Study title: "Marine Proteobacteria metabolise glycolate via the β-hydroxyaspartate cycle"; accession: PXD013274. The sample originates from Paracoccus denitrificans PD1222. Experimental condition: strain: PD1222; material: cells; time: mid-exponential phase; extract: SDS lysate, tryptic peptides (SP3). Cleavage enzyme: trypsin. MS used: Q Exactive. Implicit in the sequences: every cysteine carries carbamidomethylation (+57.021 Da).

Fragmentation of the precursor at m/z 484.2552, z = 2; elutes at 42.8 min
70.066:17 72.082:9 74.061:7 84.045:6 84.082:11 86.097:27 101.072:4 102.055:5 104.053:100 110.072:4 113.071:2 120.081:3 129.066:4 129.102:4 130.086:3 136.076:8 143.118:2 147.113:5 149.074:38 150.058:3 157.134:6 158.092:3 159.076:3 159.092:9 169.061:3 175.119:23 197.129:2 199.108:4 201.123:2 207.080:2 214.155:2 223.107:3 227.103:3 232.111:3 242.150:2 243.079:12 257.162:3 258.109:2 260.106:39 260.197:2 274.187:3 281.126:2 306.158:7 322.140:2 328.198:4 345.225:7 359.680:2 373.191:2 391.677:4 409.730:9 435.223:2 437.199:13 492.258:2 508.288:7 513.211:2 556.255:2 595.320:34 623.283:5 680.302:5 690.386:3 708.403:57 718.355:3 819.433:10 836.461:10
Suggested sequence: MQLSYAVR
ID confidence: very high, 99%
Calculated monoisotopic mass: 966.4957 Da | Mass error: +0.2 ppm | Bonds covered: 7 of 7 | Protein match: Glutamate synthase [NADPH] large chain (Pden_0488, A1AZA6) | Organism: Paracoccus denitrificans | Precursor neutral mass: 966.496 Da
Peaks accounted for:
72.082 immonium V
84.045 immonium Q-17
86.097 immonium L/I
101.072 immonium Q
104.053 immonium M
136.076 immonium Y
158.092 y1-17
175.119 y1
201.123 int(LS)
214.155 int(QL-28)
232.111 a2
242.150 int(QL)
243.079 b2-17
257.162 y2-17
260.106 b2
274.187 y2
322.140 int(SYA)
328.198 y3-17
345.225 y3
373.191 b3
409.730 y7-18^2
435.223 int(LSYA)
508.288 y4
595.320 y5
623.283 b5
690.386 y6-18
708.403 y6
819.433 y7-17
836.461 y7